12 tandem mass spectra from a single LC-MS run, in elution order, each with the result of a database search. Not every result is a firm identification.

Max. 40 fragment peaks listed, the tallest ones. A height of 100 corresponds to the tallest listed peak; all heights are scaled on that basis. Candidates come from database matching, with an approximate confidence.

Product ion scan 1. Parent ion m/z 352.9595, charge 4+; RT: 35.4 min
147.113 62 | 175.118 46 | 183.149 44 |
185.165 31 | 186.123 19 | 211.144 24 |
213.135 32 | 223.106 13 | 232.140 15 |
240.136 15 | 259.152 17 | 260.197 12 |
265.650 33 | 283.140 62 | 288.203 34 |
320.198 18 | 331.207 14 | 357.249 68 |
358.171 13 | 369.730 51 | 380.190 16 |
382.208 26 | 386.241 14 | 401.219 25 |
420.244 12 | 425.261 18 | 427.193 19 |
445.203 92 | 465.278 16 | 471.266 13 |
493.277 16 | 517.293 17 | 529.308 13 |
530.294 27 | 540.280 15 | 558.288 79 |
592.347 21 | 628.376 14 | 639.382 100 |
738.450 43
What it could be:
* SGKGDIIVN(-nh3)GKPIK (75%)
Matched peaks: y1 at 147.113, PI-28 internal at 183.149, GK internal at 186.123, PI internal at 211.144, b5^2+ at 223.106, y2 at 260.197, N(-nh3)GK internal at 283.140, y6^2+ at 320.198, y3 at 357.249, GKGD internal at 358.171, y7^2+ at 369.730, N(-nh3)GKP internal at 380.190, VN(-nh3)GK internal at 382.208, b5-18 at 427.193, b5 at 445.203, a6 at 530.294, b6-18 at 540.280, b6 at 558.288, y6 at 639.382, y7 at 738.450

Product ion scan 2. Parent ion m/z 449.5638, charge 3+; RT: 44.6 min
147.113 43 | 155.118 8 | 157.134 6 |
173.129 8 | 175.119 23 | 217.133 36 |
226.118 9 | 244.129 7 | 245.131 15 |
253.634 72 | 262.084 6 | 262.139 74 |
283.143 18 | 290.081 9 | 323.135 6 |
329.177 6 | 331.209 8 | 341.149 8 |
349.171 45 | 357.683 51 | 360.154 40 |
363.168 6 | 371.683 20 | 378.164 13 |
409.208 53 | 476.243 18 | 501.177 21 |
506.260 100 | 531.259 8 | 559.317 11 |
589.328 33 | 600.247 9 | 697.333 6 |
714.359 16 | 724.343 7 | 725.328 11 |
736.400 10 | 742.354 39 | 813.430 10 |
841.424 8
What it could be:
* KIC(cam)EAT(-h2o)GVPFDK (80%)
* KIC(cam)E(-h2o)ATGVPFDK (5%)
Positional isomers that this scan does not fully resolve.
Matched peaks for the leading candidate: y1 at 147.113, y2-18 at 244.129, y4^2+ at 253.634, C(cam)E-28 internal at 262.084, y2 at 262.139, C(cam)E internal at 290.081, PFD internal at 360.154, b7-17^2+ at 363.168, b7^2+ at 371.683, y3 at 409.208, y4 at 506.260, b4 at 531.259, a7 at 714.359, b7-18 at 724.343, b7-17 at 725.328, b7 at 742.354, a8 at 813.430, b8 at 841.424

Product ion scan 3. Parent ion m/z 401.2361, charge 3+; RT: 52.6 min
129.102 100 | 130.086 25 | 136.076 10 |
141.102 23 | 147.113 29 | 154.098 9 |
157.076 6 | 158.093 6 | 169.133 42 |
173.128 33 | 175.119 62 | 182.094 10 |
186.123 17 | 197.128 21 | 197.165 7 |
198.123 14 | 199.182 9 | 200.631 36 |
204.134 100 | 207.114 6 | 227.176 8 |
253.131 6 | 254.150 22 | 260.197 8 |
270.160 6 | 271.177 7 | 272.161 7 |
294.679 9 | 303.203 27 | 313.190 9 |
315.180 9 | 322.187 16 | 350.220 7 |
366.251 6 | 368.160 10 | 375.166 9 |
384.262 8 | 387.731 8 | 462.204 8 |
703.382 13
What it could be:
* KISFT(-h2o)GSVPVGK (40%)
* KISFTGS(-h2o)VPVGK (25%)
* KIS(-h2o)FTGSVPVGK (20%)
Positional isomers that this scan does not fully resolve.
Matched peaks for the leading candidate: y1-18 at 129.102, y1-17 at 130.086, y1 at 147.113, y2-18 at 186.123, y4^2+ at 200.631, y2 at 204.134, PVG internal at 254.150, y3 at 303.203, y7-18^2+ at 313.190, SFT(-h2o)G internal at 375.166, b7 at 703.382

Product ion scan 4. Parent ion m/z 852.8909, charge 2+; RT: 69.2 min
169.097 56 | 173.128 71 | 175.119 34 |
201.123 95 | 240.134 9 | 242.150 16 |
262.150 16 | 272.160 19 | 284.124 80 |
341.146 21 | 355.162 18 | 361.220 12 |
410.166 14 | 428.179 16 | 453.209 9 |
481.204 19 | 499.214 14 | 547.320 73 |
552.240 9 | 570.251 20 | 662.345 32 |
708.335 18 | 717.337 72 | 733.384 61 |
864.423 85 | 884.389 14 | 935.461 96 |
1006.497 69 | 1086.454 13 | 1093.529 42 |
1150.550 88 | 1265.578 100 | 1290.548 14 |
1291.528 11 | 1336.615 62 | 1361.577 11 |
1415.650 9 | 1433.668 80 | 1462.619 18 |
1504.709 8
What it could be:
* LQTAGFSDC(cam)TGLYDR at M+1 (90%)
Matched peaks: y1 at 175.119, b2 at 242.150, y3 at 453.209, y7 at 884.389, y9 at 1086.454, y11 at 1290.548, y12 at 1361.577, y13 at 1462.619

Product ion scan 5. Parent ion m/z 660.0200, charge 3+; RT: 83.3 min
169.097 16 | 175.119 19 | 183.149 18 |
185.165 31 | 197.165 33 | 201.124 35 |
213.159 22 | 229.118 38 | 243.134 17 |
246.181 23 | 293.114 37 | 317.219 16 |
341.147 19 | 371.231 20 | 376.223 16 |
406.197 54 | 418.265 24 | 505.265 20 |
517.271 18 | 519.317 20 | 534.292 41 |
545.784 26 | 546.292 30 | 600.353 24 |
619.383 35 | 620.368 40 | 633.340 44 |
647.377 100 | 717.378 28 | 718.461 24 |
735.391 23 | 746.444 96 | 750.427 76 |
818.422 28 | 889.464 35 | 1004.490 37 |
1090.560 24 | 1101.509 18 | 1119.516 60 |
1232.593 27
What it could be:
* KIEYIVLDDAT(-h2o)DTTTAVK (75%)
* KIEYIVLDDATD(-h2o)TTTAVK (10%)
Positional isomers that this scan does not fully resolve.
Matched peaks for the leading candidate: IV-28 internal at 185.165, y4-17^2+ at 201.124, IV internal at 213.159, LD internal at 229.118, IE internal at 243.134, y2 at 246.181, EY internal at 293.114, y3 at 317.219, b3 at 371.231, YIV internal at 376.223, IEY internal at 406.197, y4 at 418.265, EYIV internal at 505.265, b4-17 at 517.271, y5 at 519.317, b4 at 534.292, a5 at 619.383, y6 at 620.368, b5 at 647.377, y7-18 at 717.378, y7 at 735.391, b6 at 746.444, y8 at 818.422, y9 at 889.464, y10 at 1004.490, y11-18 at 1101.509, y11 at 1119.516, y12 at 1232.593

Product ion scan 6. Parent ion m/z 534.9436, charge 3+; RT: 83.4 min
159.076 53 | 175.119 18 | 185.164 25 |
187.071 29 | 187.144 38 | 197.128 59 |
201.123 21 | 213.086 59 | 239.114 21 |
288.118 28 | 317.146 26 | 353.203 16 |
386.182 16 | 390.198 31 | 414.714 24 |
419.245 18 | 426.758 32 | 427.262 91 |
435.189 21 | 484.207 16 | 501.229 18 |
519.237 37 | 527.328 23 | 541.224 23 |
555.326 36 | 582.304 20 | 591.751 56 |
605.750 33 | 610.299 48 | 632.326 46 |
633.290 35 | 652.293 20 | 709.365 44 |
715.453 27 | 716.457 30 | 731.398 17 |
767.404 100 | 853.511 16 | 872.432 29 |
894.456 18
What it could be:
* ELFT(-h2o)HVYVLENEK (65%)
* E(-h2o)LFTHVYVLENEK (20%)
Positional isomers that this scan does not fully resolve.
Matched peaks for the leading candidate: b3 at 390.198, y4-18 at 501.229, y4 at 519.237, a5 at 582.304, b5 at 610.299, y5 at 632.326, b6 at 709.365, y6 at 731.398, b7 at 872.432, y7 at 894.456

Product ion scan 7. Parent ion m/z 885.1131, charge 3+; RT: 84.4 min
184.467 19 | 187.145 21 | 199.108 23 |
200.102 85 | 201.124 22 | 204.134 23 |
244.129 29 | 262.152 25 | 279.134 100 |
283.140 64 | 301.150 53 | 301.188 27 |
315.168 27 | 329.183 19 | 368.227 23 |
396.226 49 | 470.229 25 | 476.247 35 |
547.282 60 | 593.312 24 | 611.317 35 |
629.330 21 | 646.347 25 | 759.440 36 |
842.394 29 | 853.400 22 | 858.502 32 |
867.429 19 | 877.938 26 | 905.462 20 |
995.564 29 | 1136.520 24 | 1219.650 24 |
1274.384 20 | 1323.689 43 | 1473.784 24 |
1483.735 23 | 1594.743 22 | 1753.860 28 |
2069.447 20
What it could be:
* (cam)-AATLNTVTAAAQC(cam)GGDVHVLVAGSNAK (40%)
Matched peaks: b2 at 200.102, y2-17 at 201.124, TAA internal at 244.129, b3-18 at 283.140, b3 at 301.150, y3-17 at 315.168, TLN internal at 329.183, b4-18 at 396.226, y5 at 476.247, y6 at 547.282, b6-18 at 611.317, b6 at 629.330, y7 at 646.347, y8 at 759.440, y9 at 858.502, y10 at 995.564, y14 at 1323.689, y15 at 1483.735, y16-17 at 1594.743, y18 at 1753.860

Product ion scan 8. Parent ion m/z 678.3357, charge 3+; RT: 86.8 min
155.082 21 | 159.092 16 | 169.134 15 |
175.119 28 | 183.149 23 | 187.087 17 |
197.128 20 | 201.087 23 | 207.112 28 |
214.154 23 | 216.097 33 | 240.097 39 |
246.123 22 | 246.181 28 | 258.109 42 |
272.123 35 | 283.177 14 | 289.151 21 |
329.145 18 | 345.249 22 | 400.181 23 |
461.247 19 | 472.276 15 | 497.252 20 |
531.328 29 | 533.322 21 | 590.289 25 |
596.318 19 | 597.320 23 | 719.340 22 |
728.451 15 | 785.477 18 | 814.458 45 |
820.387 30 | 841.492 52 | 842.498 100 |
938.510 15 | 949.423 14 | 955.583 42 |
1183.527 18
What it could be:
* GPAPIAQTLYAETEESQAR at M+1 (85%)
* GPAPIAQ(deam)TLYAETEESQAR (5%)
The 1 Da shift has two readings: isotope or deamidation.
Matched peaks for the leading candidate: b2 at 155.082, y1 at 175.119, y4 at 461.247, y5 at 590.289, y6 at 719.340, y7 at 820.387, y8 at 949.423, y10 at 1183.527

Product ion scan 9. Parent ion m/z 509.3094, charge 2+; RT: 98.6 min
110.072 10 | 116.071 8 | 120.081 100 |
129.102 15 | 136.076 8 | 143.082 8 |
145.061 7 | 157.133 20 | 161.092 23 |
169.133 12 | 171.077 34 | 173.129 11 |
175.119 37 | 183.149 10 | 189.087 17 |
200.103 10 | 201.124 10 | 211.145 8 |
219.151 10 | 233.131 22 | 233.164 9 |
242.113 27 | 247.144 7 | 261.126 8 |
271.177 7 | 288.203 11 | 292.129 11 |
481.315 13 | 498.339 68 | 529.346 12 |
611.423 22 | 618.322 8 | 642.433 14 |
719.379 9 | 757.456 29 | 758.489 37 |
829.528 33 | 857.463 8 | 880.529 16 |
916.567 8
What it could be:
* TSAFLPIIR (99%)
Matched peaks: imm(F) at 120.081, a2 at 161.092, b2-18 at 171.077, y1 at 175.119, LP-28 internal at 183.149, b2 at 189.087, LP internal at 211.145, b3-18 at 242.113, y2-17 at 271.177, y2 at 288.203, y4-17 at 481.315, y4 at 498.339, y5 at 611.423, y6 at 758.489, y7 at 829.528, y8 at 916.567

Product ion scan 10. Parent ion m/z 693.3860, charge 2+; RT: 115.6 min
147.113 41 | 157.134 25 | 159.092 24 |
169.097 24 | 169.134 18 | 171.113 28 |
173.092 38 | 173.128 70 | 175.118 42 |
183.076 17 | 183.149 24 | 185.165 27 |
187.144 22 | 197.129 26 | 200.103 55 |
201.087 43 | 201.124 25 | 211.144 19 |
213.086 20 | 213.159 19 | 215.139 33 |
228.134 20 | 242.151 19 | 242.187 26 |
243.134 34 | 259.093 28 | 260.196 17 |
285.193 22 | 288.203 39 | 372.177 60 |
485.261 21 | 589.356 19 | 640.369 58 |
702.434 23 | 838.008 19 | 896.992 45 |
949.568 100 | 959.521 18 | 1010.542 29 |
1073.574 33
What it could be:
* AAGLNQELSELLK (85%)
Matched peaks: y1 at 147.113, b3 at 200.103, y2-18 at 242.187, y2 at 260.196, y5 at 589.356, y6 at 702.434, y9 at 1073.574

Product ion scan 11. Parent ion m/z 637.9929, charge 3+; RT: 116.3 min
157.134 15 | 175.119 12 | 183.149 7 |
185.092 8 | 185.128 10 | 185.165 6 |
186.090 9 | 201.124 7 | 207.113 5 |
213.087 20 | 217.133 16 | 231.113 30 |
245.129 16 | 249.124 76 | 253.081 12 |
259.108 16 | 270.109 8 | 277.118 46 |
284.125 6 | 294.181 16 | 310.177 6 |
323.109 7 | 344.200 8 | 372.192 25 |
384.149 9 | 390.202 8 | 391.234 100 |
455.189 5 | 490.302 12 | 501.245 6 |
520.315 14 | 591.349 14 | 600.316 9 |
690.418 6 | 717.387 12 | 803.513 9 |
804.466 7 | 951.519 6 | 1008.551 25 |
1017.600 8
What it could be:
* ATLSFSDGSPSVELPIYK at M+1 (50%)
Matched peaks: y2 at 310.177, y4 at 520.315

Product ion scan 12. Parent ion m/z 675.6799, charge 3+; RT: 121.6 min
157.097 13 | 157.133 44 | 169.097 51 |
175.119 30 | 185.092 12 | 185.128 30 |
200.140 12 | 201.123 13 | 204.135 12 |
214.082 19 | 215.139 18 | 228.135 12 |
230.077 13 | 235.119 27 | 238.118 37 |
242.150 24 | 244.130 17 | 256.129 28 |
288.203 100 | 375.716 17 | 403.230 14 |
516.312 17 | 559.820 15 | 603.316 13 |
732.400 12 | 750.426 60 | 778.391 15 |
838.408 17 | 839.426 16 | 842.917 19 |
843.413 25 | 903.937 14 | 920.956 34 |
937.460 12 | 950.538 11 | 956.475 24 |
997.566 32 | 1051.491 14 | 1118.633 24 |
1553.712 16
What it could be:
* LAGVEIYEGVLQQEADIR with a sodium ion in place of a proton (+21.982 Da) (unlocalised) (90%)
Matched peaks: a2 at 157.133, y1 at 175.119, b2 at 185.128, AGV internal at 228.135, b3 at 242.150, y2 at 288.203, y3 at 403.230, y5 at 603.316, y13^2+ at 778.391, y14^2+ at 842.917, y14^2+ isotope at 843.413, y16^2+ at 920.956, y17^2+ at 956.475

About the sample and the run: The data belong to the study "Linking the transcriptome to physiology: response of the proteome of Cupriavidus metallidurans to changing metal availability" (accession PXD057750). Species sampled: Cupriavidus metallidurans CH34. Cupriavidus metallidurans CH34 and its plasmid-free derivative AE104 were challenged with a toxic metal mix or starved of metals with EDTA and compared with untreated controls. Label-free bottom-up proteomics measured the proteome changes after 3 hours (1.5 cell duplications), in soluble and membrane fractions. Sample details: medium: Tris-buffered mineral salt medium with sodium gluconate. enzyme=trypsin. Setup: Orbitrap Exploris 480, HCD.